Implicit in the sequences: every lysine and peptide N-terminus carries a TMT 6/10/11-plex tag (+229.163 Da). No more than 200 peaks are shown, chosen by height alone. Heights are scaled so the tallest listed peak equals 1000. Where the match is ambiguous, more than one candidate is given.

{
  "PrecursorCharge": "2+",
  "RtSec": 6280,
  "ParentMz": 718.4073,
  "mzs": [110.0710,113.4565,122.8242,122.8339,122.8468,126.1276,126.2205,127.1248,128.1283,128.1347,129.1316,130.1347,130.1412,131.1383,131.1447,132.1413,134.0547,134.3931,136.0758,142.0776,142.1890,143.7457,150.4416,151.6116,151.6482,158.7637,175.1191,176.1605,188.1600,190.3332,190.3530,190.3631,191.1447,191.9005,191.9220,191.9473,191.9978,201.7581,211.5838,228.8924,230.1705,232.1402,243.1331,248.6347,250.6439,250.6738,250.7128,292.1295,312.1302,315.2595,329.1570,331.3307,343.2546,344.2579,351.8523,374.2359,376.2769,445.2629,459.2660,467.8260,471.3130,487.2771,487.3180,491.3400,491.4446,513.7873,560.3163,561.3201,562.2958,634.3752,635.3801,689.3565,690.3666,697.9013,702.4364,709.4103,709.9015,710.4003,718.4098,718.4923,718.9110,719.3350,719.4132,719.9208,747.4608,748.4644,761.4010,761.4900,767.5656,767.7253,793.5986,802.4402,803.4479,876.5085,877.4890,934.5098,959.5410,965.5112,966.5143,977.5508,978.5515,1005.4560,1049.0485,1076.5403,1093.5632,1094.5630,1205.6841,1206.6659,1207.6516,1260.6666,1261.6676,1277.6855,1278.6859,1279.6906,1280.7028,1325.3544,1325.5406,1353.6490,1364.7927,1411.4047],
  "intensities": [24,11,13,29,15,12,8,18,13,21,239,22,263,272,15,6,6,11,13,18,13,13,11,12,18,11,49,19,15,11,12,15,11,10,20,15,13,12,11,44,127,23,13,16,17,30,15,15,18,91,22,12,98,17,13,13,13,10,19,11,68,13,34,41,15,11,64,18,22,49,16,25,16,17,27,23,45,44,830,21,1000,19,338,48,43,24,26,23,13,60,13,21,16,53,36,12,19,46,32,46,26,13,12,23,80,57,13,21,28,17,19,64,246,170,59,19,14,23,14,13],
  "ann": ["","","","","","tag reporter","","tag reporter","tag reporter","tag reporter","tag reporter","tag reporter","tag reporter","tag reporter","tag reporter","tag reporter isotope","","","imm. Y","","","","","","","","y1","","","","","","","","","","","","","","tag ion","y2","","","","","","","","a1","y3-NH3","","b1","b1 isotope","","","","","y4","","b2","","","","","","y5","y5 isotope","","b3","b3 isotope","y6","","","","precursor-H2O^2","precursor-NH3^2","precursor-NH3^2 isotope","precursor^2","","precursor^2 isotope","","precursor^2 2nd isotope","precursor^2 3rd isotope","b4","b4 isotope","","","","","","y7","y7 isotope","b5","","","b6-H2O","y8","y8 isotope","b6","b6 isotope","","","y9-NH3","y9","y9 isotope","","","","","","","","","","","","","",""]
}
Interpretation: IQYLETINGR (0.99)
Mods: only the fixed ones | Molecular formula: C61[13C]4H107N16[15N]O19 | Monoisotopic mass: 1434.8034 Da | Share of listed intensity explained: 71% | Bond coverage: 8 of 9 | From protein: UDP-N-acetylmuramoylalanine--D-glutamate ligase (murD, A0AAX0K3Y9) | Location: 316-325 | Species: Lacticaseibacillus rhamnosus | Stretches of unproven order: I7-N8

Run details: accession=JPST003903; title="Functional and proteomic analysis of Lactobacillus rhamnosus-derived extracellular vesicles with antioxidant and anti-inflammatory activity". Sample species: Lacticaseibacillus rhamnosus. Sample conditions: strain: BS-Pro-8 (KCTC 15876BP); material: bacterial vesicles (extracellular vesicles and cell-derived vesicles, pooled); method: TMT 6-plex, nano-LC C18, Orbitrap Exploris 480; tmt channels: extracellular vesicles and cell-derived vesicles. Protein cleavage by trypsin. Tandem mass spectra were obtained by HCD.